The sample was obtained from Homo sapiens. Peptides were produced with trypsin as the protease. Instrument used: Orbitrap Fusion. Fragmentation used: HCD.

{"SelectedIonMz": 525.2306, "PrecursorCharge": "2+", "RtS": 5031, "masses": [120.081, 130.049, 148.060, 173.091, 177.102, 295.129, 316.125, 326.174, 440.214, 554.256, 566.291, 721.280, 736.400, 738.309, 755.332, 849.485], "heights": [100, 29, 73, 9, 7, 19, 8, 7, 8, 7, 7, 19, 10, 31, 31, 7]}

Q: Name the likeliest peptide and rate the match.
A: DPLNNSGGFE (confidence 99%)

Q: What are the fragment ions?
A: imm F (120.08), y1 (148.06), b8-NH3 (738.31), b8 (755.33), y1-H2O (130.05), y2 (295.13), b4 (440.21), internal NNS (316.13), b5 (554.26), b3 (326.17)

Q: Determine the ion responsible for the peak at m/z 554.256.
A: The ion b5 accounts for m/z 554.256: the first 5 residues (DPLNN), charge 1+.

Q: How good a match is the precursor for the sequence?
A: A theoretical m/z of 525.2304 puts the error at +0.5 ppm.

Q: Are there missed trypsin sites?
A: No.